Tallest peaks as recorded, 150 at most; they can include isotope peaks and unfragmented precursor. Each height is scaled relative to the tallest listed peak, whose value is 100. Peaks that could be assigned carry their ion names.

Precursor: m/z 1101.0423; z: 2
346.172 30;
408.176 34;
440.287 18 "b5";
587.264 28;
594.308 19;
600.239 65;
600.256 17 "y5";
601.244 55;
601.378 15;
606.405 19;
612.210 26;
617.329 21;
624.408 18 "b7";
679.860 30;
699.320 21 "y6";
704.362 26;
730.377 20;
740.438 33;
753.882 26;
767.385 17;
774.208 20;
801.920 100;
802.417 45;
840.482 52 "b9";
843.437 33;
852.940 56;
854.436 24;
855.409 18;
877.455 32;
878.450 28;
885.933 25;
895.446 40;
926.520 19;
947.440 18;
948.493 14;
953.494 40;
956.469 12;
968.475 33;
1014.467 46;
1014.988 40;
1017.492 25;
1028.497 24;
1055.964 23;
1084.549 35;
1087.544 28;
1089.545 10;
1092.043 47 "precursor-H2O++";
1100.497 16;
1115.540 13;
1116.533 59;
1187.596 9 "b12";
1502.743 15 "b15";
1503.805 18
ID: VGLLGALDTMDTPFAVTSYTE (prob. 0.90)
PTMs: none | Theoretical neutral mass: 2200.0610 Da | Mass error: +4.1 ppm | Bond coverage: 6 of 20 | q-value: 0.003 | Protein match: TonB-dependent receptor (CCNA_03023, A0A0H3CAJ6) | Peptide ends: one end was not made by the enzyme

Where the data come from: Source species: Caulobacter vibrioides NA1000. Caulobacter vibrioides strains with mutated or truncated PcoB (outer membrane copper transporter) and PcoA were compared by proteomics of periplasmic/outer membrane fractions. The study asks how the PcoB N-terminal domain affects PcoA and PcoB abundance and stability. Sample conditions: strain: NA1000; medium: PYE. Peptides were produced with trypsin as the protease. These spectra were measured on timsTOF Pro.